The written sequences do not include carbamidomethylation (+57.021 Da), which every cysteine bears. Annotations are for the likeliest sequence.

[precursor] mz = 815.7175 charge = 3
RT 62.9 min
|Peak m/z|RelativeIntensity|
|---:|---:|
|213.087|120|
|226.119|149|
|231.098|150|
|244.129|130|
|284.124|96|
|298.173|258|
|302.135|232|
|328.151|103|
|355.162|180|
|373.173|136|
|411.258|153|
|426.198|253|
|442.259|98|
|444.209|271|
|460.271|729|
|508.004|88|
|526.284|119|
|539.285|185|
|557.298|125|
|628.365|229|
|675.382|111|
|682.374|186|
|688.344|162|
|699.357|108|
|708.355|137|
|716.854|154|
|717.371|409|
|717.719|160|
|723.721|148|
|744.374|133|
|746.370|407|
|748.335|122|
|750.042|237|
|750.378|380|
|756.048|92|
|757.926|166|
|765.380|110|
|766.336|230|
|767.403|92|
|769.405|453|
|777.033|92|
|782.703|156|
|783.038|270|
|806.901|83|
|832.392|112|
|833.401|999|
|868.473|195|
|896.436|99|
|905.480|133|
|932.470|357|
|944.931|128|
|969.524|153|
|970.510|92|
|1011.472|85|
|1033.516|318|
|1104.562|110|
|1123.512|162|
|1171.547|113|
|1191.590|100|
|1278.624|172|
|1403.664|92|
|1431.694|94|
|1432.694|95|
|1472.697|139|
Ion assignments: 213.087 = int. PD; 226.119 = b_3-H2O; 231.098 = int. TE; 244.129 = b_3; 284.124 = int. ATE-H2O; 298.173 = y_2; 302.135 = int. ATE; 355.162 = b_4-H2O; 373.173 = b_4; 411.258 = y_3; 426.198 = b_5-H2O; 444.209 = b_5; 526.284 = y_4; 539.285 = b_6-H2O; 557.298 = b_6; 682.374 = y_6-CH4SO; 708.355 = b_15-H3PO4++; 746.370 = y_6; 748.335 = b_15-H2O++; 769.405 = y_7-CH4SO; 833.401 = y_7; 868.473 = y_8-CH4SO; 932.470 = y_8; 944.931 = y_17++; 969.524 = y_9-CH4SO; 1033.516 = y_9; 1104.562 = y_10; 1191.590 = y_11; 1403.664 = y_13; 1472.697 = y_14-H3PO4
Proposed peptides:
* AATEALGEK[Label:2H(4)]S[Phospho]PDSATVSGYDIM[Oxidation]K[Label:2H(4)] (0.99)
Chemical formula: C99H154[2H]8N25O42PS; Monoisotopic mass: 2444.1270 Da; Error: +1.5 ppm; Share of listed intensity explained: 53%; From protein: Myosin phosphatase Rho-interacting protein (MPRIP, Q6WCQ1); Protein positions: 968-990; Species: Homo sapiens; Neutral mass: 2444.131 Da; Stretches of unproven order: A1-T3, G7-S10, P11-D12, G18-Y19, M22-K23

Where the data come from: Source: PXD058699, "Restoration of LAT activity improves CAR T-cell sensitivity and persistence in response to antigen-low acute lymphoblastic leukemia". The sample was sourced from Homo sapiens. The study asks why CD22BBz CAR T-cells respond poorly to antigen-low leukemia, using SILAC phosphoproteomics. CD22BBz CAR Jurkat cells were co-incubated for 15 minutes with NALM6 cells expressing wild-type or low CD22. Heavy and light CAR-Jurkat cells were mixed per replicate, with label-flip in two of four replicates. Sample details: strain: Jurkat (CD22BBz CAR clone) co-incubated with NALM6; material: cells; time: 15 min co-incubation; extract: phosphopeptides (TiO2 and Fe-NTA enrichment); fraction: high pH fraction 5. Digestion: trypsin. Run on Q Exactive HF-X, fragmented with HCD.